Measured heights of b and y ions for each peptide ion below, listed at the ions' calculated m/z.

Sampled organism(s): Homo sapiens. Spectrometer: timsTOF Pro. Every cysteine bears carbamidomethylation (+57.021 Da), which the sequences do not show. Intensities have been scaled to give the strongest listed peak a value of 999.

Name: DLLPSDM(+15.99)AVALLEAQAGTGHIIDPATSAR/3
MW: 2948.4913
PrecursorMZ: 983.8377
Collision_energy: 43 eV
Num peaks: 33
229.118 620 b2
342.202 287 b3
434.236 537 y4
439.255 324 b4
540.793 999 y10 2+
602.326 879 y6
619.828 675 y12 2+
641.314 435 b6
648.339 796 y13 2+
683.857 296 y14 2+
717.353 592 y7
783.405 426 y16 2+
788.349 92 b7
830.437 592 y8
859.387 398 b8
904.469 453 y18 2+
943.521 361 y9
961.010 213 y19 2+
996.529 638 y20 2+
1003.996 601 b20 2+
1029.492 518 b10
1046.063 694 y21 2+
1060.538 416 b21 2+
1080.580 240 y10
1081.582 278 y22 2+
1137.601 92 y11
1155.099 481 y23 2+
1212.613 407 y24 2+
1255.660 296 b12
1256.129 102 y25 2+
1295.670 324 y13
1304.655 731 y26 2+
1361.197 278 y27 2+

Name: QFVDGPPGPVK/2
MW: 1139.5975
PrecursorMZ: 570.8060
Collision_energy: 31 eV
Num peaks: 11
246.181 849 y2
343.234 674 y3
375.203 587 b3
400.255 737 y4
497.308 637 y5
547.251 524 b5
594.361 812 y6
651.382 724 y7
766.409 724 y8
865.478 999 y9
1012.546 549 y10

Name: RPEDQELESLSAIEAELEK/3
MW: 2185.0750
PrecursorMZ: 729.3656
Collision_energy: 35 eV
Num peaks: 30
276.155 634 y2
378.170 538 b6 2+
389.239 510 y3
416.227 785 y7 2+
495.261 282 y9 2+
498.231 317 b4
499.233 145 b8 2+
518.282 172 y4
542.749 861 b9 2+
551.803 579 y10 2+
589.319 331 y5
599.291 999 b10 2+
626.289 310 b5
642.807 365 b11 2+
716.383 344 y13 2+
718.362 827 y6
755.332 806 b6
799.389 489 b14 2+
831.446 296 y7
868.416 909 b7
902.483 434 y8
989.515 200 y9
997.458 407 b8
1020.492 358 b18 2+
1084.491 593 b9
1102.599 255 y10
1189.631 207 y11
1197.575 372 b10
1318.674 165 y12
1355.644 262 b12